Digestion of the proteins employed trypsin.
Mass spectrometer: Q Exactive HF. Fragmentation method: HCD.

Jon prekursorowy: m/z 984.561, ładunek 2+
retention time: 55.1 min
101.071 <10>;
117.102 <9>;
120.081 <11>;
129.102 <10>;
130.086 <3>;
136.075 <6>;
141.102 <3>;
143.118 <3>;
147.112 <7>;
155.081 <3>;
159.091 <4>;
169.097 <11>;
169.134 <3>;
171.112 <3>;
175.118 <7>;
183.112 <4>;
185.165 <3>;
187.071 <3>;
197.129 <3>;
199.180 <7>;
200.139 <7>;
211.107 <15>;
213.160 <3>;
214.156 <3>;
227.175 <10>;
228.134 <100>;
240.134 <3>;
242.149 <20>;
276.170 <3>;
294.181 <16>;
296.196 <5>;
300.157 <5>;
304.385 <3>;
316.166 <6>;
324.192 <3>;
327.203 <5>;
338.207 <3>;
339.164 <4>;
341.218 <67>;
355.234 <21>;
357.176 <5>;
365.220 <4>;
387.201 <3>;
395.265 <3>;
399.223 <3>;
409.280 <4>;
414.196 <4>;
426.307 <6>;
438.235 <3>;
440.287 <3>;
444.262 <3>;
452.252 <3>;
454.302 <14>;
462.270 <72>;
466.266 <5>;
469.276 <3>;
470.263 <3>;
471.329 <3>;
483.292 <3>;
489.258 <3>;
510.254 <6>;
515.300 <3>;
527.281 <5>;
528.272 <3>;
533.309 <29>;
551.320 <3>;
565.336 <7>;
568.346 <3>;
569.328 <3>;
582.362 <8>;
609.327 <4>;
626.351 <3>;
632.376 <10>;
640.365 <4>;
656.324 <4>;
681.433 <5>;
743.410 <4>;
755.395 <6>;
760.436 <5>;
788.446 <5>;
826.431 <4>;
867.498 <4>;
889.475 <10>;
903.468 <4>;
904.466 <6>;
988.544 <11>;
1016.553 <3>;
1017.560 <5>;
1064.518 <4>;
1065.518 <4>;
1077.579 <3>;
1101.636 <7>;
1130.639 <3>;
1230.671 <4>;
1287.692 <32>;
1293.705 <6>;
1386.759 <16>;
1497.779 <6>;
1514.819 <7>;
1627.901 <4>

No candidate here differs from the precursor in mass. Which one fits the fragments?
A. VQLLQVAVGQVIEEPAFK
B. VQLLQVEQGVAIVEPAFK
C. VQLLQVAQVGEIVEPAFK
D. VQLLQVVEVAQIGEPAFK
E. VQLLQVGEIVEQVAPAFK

VQLLQVGEIVEQVAPAFK, candidate E. Matching the b and y ions to the spectrum gives 13 for A, 13 for B, 13 for C, 14 for D and 22 for E.

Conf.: 0.99
Peak identities: y1 at 147.112; y2 at 294.181; y3 at 365.220; y4 at 462.270; y5 at 533.309; y6 at 632.376; y7 at 760.436; y8 at 889.475; y9 at 988.544; y10 at 1101.636; y10^2+ at 551.320; y11 at 1230.671; y12 at 1287.692; y13 at 1386.759; y14 at 1514.819; y15 at 1627.901; b2 at 228.134; b3 at 341.218; b4 at 454.302; b5 at 582.362; b6 at 681.433; b8 at 867.498; y1-18 at 129.102; y1-17 at 130.086; y2-18 at 276.170; y4-18 at 444.262; y7-17 at 743.410; b2-17 at 211.107; b3-17 at 324.192; b5-17 at 565.336; a2 at 200.139; a4 at 426.307; int. AP-28 at 141.102; int. VA-28 at 143.118; int. AP at 169.097; int. VA at 171.112; int. IV-28 at 185.165; int. GE at 187.071; int. LL-28 at 199.180; int. IV at 213.160; int. QL-28 at 214.156; int. LL at 227.175; int. APA at 240.134; int. QL at 242.149; int. GEI at 300.157; int. PAF at 316.166; int. VEQ-18 at 339.164; int. QLL at 355.234; int. VEQ at 357.176; int. APAF at 387.201; int. VGEI at 399.223; int. QVGE at 414.196; int. IVEQ at 470.263; int. QLLQ at 483.292; Q immonium at 101.071; F immonium at 120.081